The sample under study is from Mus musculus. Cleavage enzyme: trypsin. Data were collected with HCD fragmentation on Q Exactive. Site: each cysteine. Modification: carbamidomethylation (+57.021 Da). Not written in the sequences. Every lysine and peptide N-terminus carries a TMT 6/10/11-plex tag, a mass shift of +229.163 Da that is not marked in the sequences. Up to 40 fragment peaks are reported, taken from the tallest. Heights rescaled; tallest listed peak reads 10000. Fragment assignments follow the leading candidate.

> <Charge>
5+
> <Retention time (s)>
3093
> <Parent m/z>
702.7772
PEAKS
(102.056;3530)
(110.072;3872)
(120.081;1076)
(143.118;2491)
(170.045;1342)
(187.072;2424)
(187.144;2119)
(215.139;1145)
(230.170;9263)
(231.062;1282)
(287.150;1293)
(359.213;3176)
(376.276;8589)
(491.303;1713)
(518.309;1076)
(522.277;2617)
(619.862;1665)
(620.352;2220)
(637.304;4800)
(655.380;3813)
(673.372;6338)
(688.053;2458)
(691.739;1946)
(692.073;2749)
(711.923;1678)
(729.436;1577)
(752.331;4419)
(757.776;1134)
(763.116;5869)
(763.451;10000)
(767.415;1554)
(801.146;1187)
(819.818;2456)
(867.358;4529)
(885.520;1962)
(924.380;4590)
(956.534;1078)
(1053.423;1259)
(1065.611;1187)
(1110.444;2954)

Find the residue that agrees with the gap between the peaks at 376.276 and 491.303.
Subtraction gives 115.027, which matches the residue mass of aspartate (D) (115.027).

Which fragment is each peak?
102.06 immonium E, 110.07 immonium H, 120.08 immonium F, 187.07 int(GE), 187.14 int(IT-28), 215.14 int(IT), 230.17 cleaved tag, 231.06 int(DD), 359.21 b1, 376.28 y1, 491.30 y2, 518.31 int(TIFR), 522.28 b2, 619.86 y6^2, 620.35 y3, 637.30 b3, 655.38 y7^2, 691.74 y13^3, 692.07 y13^3 M+1, 711.92 y8^2, 729.44 y14^3, 752.33 b4, 763.12 y15^3, 763.45 y15^3 M+1, 767.42 y4, 819.82 y17^3, 867.36 b5, 885.52 y11^2, 924.38 b6, 1053.42 b7, 1110.44 b8

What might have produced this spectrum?
EYDDN[Deamidated]GEGITIFRPLHLANKFEDK - 99%